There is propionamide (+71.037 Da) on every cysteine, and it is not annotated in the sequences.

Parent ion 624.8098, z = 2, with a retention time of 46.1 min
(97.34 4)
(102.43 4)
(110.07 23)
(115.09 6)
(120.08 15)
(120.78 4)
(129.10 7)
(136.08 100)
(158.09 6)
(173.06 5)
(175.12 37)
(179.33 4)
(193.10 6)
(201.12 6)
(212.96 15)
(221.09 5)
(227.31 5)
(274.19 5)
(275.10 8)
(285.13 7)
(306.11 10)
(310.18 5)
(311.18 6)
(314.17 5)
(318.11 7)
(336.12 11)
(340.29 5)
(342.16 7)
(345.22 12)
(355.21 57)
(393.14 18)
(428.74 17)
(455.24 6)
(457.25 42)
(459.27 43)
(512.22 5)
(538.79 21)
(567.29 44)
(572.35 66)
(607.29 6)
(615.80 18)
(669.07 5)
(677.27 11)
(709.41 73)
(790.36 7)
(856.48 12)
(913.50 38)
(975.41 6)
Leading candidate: DGYGFHLNAVR
Estimated confidence: high
PTMs: none | Molecular formula: C56H81N17O16 | Calculated mass: 1247.6047 Da | Mass error: +0.3 ppm | Explained intensity: 86% | Bonds covered: 10 of 10 | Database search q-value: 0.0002 | Protein: Na(+)/H(+) exchange regulatory cofactor NHE-RF3 (PDZK1, Q3T0X8) | Protein positions: 385-395 | Protein's organism: Bos taurus | Observed mass: 1247.605 Da | Termini: one end was not made by the enzyme | Residues whose order the peaks leave open: none
Ion assignments: 175.12 (y1 +R) | 274.19 (y2 +V) | 345.22 (y3 +A) | 459.27 (y4 +N) | 572.35 (y5 +L) | 709.41 (y6 +H) | 355.21 (y6++) | 856.48 (y7 +F) | 428.74 (y7++) | 913.50 (y8 +G) | 457.25 (y8++) | 538.79 (y9++ +Y) | 567.29 (y10++ +G) | 173.06 (b2 +DG) | 336.12 (b3 +Y) | 393.14 (b4 +G) | 677.27 (b6 +FH) | 790.36 (b7 +L) | 158.09 (y1-NH3) | 318.11 (b3-H2O) | 615.80 (parent-H2O++) | 193.10 (GY-CO internal) | 221.09 (GY internal) | 285.13 (FH internal) | 342.16 (GFH internal) | 455.24 (GFHL internal) | 110.07 (imm H) | 120.08 (imm F) | 136.08 (imm Y)

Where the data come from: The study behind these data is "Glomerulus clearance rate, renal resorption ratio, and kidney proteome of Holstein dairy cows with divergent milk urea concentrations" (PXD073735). Organism: Bos taurus. Experimental condition: strain: German Holstein; material: kidney cortex and medulla; medium: total mixed ration, 15% crude protein. Digestion protease: trypsin. The instrument in this experiment was Q Exactive HF.